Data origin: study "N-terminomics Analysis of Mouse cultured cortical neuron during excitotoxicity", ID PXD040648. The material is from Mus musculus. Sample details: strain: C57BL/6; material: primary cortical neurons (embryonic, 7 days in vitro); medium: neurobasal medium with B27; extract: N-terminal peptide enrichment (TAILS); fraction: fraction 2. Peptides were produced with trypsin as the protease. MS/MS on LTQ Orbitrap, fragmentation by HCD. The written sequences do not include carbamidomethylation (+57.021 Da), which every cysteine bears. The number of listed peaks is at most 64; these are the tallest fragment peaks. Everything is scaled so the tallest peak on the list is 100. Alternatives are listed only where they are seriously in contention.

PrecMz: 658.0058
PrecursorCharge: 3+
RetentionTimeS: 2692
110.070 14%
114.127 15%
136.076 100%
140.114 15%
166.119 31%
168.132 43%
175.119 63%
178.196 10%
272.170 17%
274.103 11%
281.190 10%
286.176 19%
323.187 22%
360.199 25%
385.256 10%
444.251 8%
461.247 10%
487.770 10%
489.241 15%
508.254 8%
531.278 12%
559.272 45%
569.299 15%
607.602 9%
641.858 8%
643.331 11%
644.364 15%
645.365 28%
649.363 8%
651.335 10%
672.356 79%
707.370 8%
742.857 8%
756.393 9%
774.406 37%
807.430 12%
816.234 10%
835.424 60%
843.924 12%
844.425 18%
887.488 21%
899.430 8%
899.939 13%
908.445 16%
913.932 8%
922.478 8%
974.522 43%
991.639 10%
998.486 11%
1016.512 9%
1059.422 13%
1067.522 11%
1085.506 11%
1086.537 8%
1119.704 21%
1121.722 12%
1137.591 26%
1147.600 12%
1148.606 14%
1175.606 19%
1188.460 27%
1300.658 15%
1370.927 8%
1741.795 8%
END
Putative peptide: K(+28.03)ESGELYYSIEK(+28.03)EGQR 90%
Chemical formula: C87H138N22O30 | Calculated mass: 1970.9949 Da | Cleavages seen: 12 of 15 | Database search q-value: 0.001 | Neutral mass: 1970.996 Da | Order not fixed by the main ion series: S3-E5, G14-Q15
Fragment annotation: 175.119: y1, 360.199: y3, 489.241: y4, 645.365: y5, 323.187: y5^2, 774.406: y6, 887.488: y7, 444.251: y7^2, 974.522: y8, 487.770: y8^2, 1137.591: y9, 569.299: y9^2, 1300.658: y10, 707.370: y11^2, 843.924: y14^2, 908.445: y15^2, 286.176: b2, 559.272: b5, 672.356: b6, 835.424: b7, 998.486: b8, 1085.506: b9, 756.393: y6-H2O, 899.430: y15-H2O^2, 899.939: y15-NH3^2, 1067.522: b9-H2O, 531.278: a5, 644.364: a6, 807.430: a7, 274.103: internal-ESG, 136.076: Imm-Y, 844.425: y14^2 M+1